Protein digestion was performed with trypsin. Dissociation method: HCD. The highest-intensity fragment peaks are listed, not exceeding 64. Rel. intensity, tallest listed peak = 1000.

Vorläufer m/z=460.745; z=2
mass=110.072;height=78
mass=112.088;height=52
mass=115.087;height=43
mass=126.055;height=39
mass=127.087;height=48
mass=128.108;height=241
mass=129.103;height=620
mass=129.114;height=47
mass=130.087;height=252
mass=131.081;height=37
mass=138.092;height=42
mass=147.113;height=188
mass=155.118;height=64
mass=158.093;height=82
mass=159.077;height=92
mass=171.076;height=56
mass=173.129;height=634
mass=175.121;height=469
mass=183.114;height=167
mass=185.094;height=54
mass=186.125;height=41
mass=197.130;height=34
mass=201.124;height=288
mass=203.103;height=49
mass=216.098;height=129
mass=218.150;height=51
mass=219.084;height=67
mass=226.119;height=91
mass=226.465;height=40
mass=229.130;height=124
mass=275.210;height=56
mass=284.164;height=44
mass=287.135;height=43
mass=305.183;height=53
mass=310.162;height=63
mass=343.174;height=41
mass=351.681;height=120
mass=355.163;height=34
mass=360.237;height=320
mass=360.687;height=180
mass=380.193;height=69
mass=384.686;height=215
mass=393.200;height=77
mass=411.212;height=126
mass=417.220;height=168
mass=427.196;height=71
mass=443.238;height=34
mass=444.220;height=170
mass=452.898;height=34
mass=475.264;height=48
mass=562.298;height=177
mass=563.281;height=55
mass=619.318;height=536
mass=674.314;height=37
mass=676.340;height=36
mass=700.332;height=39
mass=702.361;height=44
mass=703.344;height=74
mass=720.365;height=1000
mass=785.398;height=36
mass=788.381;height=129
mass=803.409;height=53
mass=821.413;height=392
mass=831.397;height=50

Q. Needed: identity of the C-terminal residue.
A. R, that is, arginine.

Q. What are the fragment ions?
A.
y1	175.12
y3	360.24
y4	475.26
y5	562.30
y6	619.32
y6++	310.16
y7	720.37
y7++	360.69
y8	821.41
y8++	411.21
b2	201.12
y1-NH3	158.09
y4-H2O++	229.13
y7-H2O	702.36
y7-NH3	703.34
y7-H2O++	351.68
y8-H2O	803.41
b2-H2O	183.11
b3-H2O	284.16
a2	173.13
internal-TG-CO	131.08
internal-TG	159.08
internal-TT-H2O	185.09
internal-GK	186.13
internal-TT	203.10
immonium R-NH3	112.09
immonium R	129.11

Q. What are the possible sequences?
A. VTTGSDGKR (confident)

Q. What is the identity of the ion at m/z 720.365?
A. m/z 720.365 is labelled y7, which refers to the last 7 residues (TGSDGKR), charge 1+.

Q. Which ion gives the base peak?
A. That's y7 at m/z 720.365, in other words the last 7 residues (TGSDGKR), charge 1+.

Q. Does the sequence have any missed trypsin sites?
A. The missed-cleavage count is 1, with no cut after K8.

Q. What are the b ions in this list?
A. b2.